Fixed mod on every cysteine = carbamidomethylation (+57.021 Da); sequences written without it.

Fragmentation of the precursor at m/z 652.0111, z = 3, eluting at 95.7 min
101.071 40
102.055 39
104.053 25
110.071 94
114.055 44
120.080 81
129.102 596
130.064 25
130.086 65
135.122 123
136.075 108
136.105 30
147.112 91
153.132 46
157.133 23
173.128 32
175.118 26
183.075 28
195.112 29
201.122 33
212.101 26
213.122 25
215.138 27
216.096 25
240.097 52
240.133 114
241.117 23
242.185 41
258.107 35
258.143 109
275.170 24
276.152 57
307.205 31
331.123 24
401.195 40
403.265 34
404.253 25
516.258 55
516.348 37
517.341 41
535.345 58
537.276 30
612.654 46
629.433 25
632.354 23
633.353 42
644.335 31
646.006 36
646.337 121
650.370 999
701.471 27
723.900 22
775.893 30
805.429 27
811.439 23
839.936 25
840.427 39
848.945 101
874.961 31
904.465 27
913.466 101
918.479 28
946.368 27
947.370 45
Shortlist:
1. KESYSALMRELELKEK: 0.99
Mods: none
Chemical formula: C85H144N22O28S
Theoretical neutral mass: 1953.0241 Da
Intensity explained: 40%
Backbone bonds with an ion: 7 of 15
Protein's organism: Homo sapiens
Neutral mass: 1953.011 Da
Residues the ladder does not order: S5-L13
Labelled peaks: 102.055 is imm E, 104.053 is imm M, 129.102 is y1-H2O, 130.086 is y1-NH3, 136.075 is imm Y, 147.112 is y1, 240.133 is b2-H2O, 241.117 is b2-NH3, 258.143 is b2, 276.152 is y2, 646.006 is prec-H2O(3+), 646.337 is prec-NH3(3+), 723.900 is y12(2+), 775.893 is b13(2+), 805.429 is y13(2+), 839.936 is b14(2+), 840.427 is y14-NH3(2+), 848.945 is y14(2+), 904.465 is b15(2+), 913.466 is y15(2+)

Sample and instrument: Taxon: Homo sapiens. Proteomic profiling of the brain-metastatic breast cancer cell line 231-BR, looking for biomarkers and therapeutic targets of brain metastasis. The runs appear to be fractions or samples (S1-S4) with replicate injections. Peptides were produced with trypsin as the protease. Fragmentation technique: HCD.